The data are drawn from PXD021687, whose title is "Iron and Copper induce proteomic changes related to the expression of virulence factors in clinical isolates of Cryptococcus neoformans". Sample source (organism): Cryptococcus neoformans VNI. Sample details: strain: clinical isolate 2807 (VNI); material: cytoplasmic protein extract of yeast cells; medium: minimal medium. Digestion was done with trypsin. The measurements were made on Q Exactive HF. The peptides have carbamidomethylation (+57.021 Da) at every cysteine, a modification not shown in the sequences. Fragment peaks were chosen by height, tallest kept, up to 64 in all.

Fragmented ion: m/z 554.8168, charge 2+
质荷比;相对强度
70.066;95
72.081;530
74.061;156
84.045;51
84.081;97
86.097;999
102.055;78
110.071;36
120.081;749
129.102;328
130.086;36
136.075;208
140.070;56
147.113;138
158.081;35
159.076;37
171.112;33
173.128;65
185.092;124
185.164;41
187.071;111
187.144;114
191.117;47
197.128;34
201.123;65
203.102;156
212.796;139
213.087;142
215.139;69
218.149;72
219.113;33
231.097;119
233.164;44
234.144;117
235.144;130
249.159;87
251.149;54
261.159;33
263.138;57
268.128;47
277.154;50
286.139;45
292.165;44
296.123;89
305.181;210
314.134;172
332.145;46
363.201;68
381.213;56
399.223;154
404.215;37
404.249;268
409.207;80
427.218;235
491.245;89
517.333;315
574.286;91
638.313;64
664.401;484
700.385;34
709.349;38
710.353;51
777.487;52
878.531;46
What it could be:
1) ETTLFIVASK (prob. 0.99)
Elemental formula: C51H85N11O16
Monoisotopic mass: 1107.6176 Da
Mass error: +1.3 ppm
Intensity explained: 71%
Cleavages seen: 8 of 9
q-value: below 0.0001
Stretches of unproven order: E1-T2
Assigned peaks: 72.08 -> immonium V, 74.06 -> immonium T, 84.05 -> immonium E-H2O, 84.08 -> immonium K-NH3, 86.10 -> immonium L/I, 102.06 -> a1, 120.08 -> immonium F, 129.10 -> y1-H2O, 130.09 -> y1-NH3, 147.11 -> y1, 159.08 -> AS internal, 171.11 -> VA internal, 187.14 -> TL-CO internal, 197.13 -> TL-H2O internal, 203.10 -> a2, 213.09 -> b2-H2O, 215.14 -> TL internal, 231.10 -> b2, 233.16 -> LF-CO internal, 234.14 -> y2, 261.16 -> LF internal, 305.18 -> y3, 314.13 -> b3-H2O, 332.15 -> b3, 404.25 -> y4, 427.22 -> b4-H2O, 517.33 -> y5, 574.29 -> b5-H2O, 664.40 -> y6, 777.49 -> y7, 878.53 -> y8
Another precursor seems to contribute: IYKIPDGKPENVFAFSGEAK (4+), giving 218.15 -> y2, 277.15 -> b2, 404.22 -> y4, 491.25 -> y5, 638.31 -> y6, 709.35 -> y7